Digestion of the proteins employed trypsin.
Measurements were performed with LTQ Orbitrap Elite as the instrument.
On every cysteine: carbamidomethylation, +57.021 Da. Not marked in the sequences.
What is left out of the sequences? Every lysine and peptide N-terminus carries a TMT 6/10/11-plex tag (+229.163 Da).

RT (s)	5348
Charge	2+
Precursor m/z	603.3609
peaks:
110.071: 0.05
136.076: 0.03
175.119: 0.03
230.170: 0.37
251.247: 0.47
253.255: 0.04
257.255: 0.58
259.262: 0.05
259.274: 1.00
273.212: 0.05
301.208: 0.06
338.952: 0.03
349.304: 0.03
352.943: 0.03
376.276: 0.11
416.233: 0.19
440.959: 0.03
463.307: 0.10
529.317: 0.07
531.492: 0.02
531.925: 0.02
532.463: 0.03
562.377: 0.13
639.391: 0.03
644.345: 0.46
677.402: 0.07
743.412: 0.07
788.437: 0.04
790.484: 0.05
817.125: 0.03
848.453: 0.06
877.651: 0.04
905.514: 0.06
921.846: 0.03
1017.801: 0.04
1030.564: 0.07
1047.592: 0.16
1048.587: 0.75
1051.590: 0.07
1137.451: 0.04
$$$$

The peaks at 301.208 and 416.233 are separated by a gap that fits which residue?
Gap 115.025: aspartate (D), residue mass 115.027.

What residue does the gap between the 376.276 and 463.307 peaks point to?
Observed difference: 87.031. Matching residue: serine (S). Residue mass: 87.032.

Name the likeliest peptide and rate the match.
ADLDVSK 99%

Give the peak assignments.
{"644.345": "b(4)", "230.170": "cleaved tag", "416.233": "b(2)", "562.377": "y(3)", "376.276": "y(1)", "463.307": "y(2)", "677.402": "y(4)", "529.317": "b(3)", "743.412": "b(5)", "905.514": "y(6)", "301.208": "b(1)", "273.212": "a(1)", "790.484": "y(5)"}

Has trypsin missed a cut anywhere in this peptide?
It has none.

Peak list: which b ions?
b1, b2, b3, b4 and b5.